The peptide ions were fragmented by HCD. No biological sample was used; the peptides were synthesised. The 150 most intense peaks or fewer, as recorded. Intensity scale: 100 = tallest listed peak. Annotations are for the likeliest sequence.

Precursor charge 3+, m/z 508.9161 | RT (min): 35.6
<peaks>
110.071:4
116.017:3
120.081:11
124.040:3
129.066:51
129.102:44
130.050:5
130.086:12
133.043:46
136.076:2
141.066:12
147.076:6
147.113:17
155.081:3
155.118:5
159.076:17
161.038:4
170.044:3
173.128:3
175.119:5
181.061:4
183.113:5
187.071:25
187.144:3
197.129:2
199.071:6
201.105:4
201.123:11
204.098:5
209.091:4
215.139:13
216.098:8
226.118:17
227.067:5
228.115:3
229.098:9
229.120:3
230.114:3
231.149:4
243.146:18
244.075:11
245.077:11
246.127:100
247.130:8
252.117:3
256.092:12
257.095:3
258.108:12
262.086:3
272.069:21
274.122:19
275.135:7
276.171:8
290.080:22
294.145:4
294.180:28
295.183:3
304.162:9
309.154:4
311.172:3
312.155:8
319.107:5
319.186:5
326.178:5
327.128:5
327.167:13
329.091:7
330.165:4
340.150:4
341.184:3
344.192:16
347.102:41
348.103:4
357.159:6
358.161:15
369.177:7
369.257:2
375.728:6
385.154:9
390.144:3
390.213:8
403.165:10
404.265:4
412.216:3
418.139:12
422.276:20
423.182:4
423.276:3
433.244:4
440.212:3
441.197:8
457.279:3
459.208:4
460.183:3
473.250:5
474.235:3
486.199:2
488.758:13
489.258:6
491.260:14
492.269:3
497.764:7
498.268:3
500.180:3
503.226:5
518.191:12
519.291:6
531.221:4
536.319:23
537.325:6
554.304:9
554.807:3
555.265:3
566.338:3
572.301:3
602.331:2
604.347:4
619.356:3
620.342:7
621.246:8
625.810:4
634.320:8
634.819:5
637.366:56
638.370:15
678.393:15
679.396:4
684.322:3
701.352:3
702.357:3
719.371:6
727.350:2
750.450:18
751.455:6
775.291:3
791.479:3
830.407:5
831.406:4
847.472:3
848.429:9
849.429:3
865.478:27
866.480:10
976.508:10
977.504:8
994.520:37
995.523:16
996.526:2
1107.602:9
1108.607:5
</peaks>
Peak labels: 147.113 y1 +K, 294.180 y2 +F, 422.276 y3 +K, 536.319 y4 +N, 637.366 y5 +T, 319.186 y5(2+), 750.450 y6 +I, 375.728 y6(2+), 865.478 y7 +D, 433.244 y7(2+), 994.520 y8 +E, 497.764 y8(2+), 1107.602 y9 +I, 554.304 y9(2+), 634.320 y10(2+) +C(+57.02), 727.350 y12(2+) +GE, 129.066 b2 +AG, 258.108 b3 +E, 418.139 b4 +C(+57.02), 531.221 b5 +I, 775.291 b7 +ED, 129.102 y1-H2O, 130.086 y1-NH3, 276.171 y2-H2O, 404.265 y3-H2O, 519.291 y4-NH3, 619.356 y5-H2O, 620.342 y5-NH3, 847.472 y7-H2O, 976.508 y8-H2O, 488.758 y8-H2O(2+), 625.810 y10-NH3(2+), 230.114 a3, 390.144 a4, 503.226 a5, 312.155 DIT-H2O internal, 329.091 GEC(+57.02)-H2O internal, 330.165 DIT internal, 340.150 IED-H2O internal, 344.192 TNK internal, 347.102 GEC(+57.02) internal, 358.161 IED internal, 385.154 EC(+57.02)I-H2O internal, 390.213 NKF internal, 403.165 EC(+57.02)I internal, 457.279 ITNK internal, 459.208 EDIT internal, 460.183 GEC(+57.02)I internal, 491.260 TNKF internal, 518.191 C(+57.02)IED internal, 120.081 imm F, 133.043 imm C(cam), 295.183 y2 13C, 348.103 GEC(+57.02) internal 13C, 423.276 y3 13C, 489.258 y8-H2O(2+) 13C, 498.268 y8(2+) 13C, 537.325 y4 13C, 554.807 y9(2+) 13C, 634.819 y10(2+) 13C, 638.370 y5 13C, 751.455 y6 13C, 866.480 y7 13C, 977.504 y8-H2O 13C, 995.523 y8 13C, 996.526 y8 13C2, 1108.607 y9 13C
Candidate: AGEC(+57.02)IEDITNKFK 99%
Modifications: carbamidomethylation on C4 | Elemental formula: C65H105N17O23S | Theoretical neutral mass: 1523.7290 Da | Precursor mass error: -1.7 ppm | Matched intensity: 56% | Measured neutral mass: 1523.726 Da | Stretches of unproven order: none